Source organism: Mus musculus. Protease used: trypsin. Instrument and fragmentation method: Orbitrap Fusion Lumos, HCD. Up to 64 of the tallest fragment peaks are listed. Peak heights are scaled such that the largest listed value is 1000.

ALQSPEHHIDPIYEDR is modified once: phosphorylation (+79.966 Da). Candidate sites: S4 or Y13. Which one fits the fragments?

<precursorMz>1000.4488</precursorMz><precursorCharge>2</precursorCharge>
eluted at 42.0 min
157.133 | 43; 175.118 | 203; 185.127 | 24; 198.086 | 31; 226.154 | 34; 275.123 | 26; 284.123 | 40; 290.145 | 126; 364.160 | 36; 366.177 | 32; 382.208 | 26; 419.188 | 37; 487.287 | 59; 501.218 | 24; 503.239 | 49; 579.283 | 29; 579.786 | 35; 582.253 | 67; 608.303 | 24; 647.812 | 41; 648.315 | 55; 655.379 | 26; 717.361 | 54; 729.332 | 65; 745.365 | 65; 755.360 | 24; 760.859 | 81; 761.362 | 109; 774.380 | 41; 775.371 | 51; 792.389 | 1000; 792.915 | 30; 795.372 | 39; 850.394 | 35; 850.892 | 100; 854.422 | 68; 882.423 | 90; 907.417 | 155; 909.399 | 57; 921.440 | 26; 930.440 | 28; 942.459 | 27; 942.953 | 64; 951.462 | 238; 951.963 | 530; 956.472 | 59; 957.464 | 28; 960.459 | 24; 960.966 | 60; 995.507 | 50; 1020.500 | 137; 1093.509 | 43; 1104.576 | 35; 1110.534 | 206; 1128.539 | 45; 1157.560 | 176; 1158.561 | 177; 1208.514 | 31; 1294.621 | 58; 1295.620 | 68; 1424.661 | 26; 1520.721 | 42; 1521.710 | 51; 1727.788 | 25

The modification is placed on S4, which gives ALQS[Phospho]PEHHIDPIYEDR. It is S4, and not Y13, that fits y6 at 792.389, y7 at 907.417 and y9 at 1157.560.

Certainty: high
Annotated peaks: a2 (157.13), y1 (175.12), b2 (185.13), int. HH (275.12), y2 (290.15), int. PEH (364.16), int. HID (366.18), b4-H3PO4 (382.21), y3 (419.19), int. PEHH (501.22), int. HHID (503.24), y9^2+ (579.28), y9^2+ isotope (579.79), y4 (582.25), b6-H3PO4 (608.30), y10^2+ (647.81), y10^2+ isotope (648.32), int. PEHHID (729.33), b7-H3PO4 (745.37), y12^2+ (760.86), y12^2+ isotope (761.36), y6-H2O (774.38), y6-NH3 (775.37), y6 (792.39), y13-H3PO4^2+ (795.37), b8-H3PO4 (882.42), y7 (907.42), precursor-H3PO4^2+ (951.46), precursor-H3PO4^2+ isotope (951.96), b9-H3PO4 (995.51), y8 (1020.50), b10-H3PO4 (1110.53), y9 (1157.56), y9 isotope (1158.56), b10 (1208.51), y10 (1294.62), y10 isotope (1295.62), y12 (1520.72), b15-H3PO4 (1727.79)